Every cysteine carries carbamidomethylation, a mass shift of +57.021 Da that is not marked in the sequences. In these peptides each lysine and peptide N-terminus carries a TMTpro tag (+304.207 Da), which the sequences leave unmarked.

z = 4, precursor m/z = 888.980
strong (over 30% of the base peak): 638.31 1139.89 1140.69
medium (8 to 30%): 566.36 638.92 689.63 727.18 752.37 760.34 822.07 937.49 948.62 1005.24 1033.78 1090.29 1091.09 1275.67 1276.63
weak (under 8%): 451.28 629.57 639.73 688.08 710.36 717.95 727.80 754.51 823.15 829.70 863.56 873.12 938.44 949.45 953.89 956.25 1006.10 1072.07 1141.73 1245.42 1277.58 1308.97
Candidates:
1. SSCSLIAFNSDRPGVLGIVPLQGQGEDK (fairly confident, 90%)
Share of listed intensity explained: 59%; Source protein: Coronin-7 (CORO7, P57737); Order not fixed by the main ion series: S1-R12, P13-V15, P20-Q22, G23-Q24, G25-E26, D27-K28
Annotated peaks:
566.36 → y_2
638.31 → y_9 2+
688.08 → y_10 2+
752.37 → y_4
822.07 → b_12 2+
937.49 → y_6
938.44 → y_6 13C
948.62 → b_15 2+
956.25 → y_16 2+
1005.24 → b_16 2+
1033.78 → b_17 2+
1090.29 → b_18 2+
1139.89 → b_19 2+
1275.67 → y_9
1276.63 → y_9 13C
1308.97 → b_22 2+

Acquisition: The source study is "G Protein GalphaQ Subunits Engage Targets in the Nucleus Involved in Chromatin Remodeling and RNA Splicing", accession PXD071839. The sample was sourced from Homo sapiens. Conditions of this sample: strain: HEK293A; material: cells; extract: streptavidin pulldown of biotinylated proteins; multiplexed conditions: Galphaq(Q209L)-TurboID, Galphaq(wild type)-TurboID, TurboID-CaaX control. The enzyme used for digestion was trypsin. Mass spectrometer Orbitrap Fusion, fragmentation CID. The fragment scans are low resolution (about ±0.5 m/z).